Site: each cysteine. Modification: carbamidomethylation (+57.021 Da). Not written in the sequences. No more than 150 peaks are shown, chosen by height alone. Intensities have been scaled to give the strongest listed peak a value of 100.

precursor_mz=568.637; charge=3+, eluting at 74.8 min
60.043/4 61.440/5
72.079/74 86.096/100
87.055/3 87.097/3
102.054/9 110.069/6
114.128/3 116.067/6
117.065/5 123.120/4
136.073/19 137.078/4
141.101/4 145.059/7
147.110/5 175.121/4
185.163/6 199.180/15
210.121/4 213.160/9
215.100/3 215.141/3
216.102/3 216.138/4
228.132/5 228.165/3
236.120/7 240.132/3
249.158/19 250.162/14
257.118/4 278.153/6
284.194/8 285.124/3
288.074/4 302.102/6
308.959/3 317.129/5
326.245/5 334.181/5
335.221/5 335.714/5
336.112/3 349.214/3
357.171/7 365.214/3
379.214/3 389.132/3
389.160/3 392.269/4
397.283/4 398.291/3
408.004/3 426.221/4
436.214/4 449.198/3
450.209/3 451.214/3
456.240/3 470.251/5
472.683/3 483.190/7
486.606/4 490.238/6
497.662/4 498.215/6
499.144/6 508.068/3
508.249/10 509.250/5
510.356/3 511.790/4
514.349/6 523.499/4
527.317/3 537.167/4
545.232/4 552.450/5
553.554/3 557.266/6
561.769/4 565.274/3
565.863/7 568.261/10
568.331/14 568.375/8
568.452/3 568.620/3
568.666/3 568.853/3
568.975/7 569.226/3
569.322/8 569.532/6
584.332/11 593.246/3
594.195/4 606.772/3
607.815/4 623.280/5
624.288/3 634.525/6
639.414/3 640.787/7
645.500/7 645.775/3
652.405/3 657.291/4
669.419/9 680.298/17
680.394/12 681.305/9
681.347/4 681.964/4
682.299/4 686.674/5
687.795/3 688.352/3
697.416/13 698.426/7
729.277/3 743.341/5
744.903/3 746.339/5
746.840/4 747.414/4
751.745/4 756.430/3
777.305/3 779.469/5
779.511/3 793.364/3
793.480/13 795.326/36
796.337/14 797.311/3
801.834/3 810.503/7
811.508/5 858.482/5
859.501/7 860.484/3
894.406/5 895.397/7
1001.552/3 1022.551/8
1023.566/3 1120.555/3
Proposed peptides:
1. LIEK(carb)GILVDGDEGFR	about even
2. (carb)-LIEKGILVDGDEGFR	about even
Taxon: Haloferax mediterranei
Observed mass: 1702.889 Da
Annotated peaks (first sequence): 72.08 V immonium, 86.10 L/I immonium, 102.05 E immonium, 175.12 y1, 185.16 int(LV-CO), 199.18 a2, 213.16 int(LV), 215.10 int(VD), 284.19 int(GIL), 326.25 int(ILV), 349.21 b6(2+), 379.21 y3, 389.16 y7-H2O(2+), 490.24 y4-H2O, 508.25 y4, 509.25 y4 isotope, 527.32 b4, 584.33 b5, 623.28 y5, 624.29 y5 isotope, 680.30 y6, 680.39 b6-NH3, 681.31 y6 isotope, 697.42 b6, 777.31 y7-H2O, 793.48 b7-NH3, 795.33 y7, 810.50 b7, 811.51 b7 isotope, 894.41 y8, 1120.56 y10

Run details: organism=Haloferax mediterranei ATCC 33500. Recorded for this sample: strain: R-4 (ATCC 33500); material: membrane fraction (detergent micelles); genotype: wild type; treatment: anaerobic with 50 mM nitrate (denitrifying); time: 6 days anaerobic incubation; medium: 20% salt water with 0.5% yeast extract; extract: Triton X-100 solubilised membrane proteins; method: reversed-phase peptide LC, positive ESI QTOF, Auto MS/MS. Digestion protease: trypsin. The technique used to fragment the peptides was CID.